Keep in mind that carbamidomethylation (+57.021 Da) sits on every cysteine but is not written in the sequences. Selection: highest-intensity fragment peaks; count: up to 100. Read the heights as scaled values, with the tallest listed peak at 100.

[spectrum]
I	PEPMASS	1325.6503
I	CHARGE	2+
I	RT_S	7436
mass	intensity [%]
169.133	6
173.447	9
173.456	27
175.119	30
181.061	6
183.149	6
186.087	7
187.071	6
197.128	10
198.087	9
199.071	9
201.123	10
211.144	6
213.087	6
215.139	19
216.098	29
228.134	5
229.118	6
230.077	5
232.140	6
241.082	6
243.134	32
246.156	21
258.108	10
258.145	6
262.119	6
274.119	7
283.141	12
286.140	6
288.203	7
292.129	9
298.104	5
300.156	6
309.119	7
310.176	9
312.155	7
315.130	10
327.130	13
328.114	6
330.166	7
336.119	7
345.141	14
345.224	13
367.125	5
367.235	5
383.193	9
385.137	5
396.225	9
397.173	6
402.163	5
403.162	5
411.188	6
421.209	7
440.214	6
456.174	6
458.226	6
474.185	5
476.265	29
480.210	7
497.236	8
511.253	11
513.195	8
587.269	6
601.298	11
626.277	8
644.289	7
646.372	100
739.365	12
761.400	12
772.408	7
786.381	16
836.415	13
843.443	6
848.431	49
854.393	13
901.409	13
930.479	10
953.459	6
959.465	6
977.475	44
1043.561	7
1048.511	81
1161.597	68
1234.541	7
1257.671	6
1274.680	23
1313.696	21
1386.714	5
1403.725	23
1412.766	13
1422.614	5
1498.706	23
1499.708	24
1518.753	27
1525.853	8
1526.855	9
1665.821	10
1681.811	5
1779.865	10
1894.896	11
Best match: IESQEGLNNFDEILEASDGIMVAR [65%] / IESQEGLNNFDEILAESDGIMVAR [25%]
Precursor neutral mass: 2649.286 Da
Assigned peaks, taking the likeliest candidate:
mz,ion
175.119,y1
187.071,EG internal
198.087,SQ-H2O internal
215.139,a2
216.098,SQ internal
228.134,LN internal
243.134,b2
246.156,y2
258.108,QE internal
262.119,NF internal
286.140,DGI internal
300.156,EGL internal
312.155,b3-H2O
315.130,QEG internal
327.130,ESQ-H2O internal
330.166,b3
345.141,ESQ internal
345.224,y3
402.163,SQEG internal
440.214,b4-H2O
458.226,b4
474.185,ESQE internal
476.265,y4
587.269,b5
626.277,b6-H2O
644.289,b6
646.372,y6
739.365,b7-H2O
761.400,y7
848.431,y8
854.393,b8-NH3
1048.511,y10
1161.597,y11
1274.680,y12
1403.725,y13
1518.753,y14
1665.821,y15
1779.865,y16

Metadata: The sample was taken from Fusobacterium nucleatum subsp. nucleatum ATCC 23726. Sample conditions: strain: ATCC 23726; material: cells; genome: NZ_CP028109.1. The proteins had been digested by trypsin. Instrument: Orbitrap Fusion, HCD.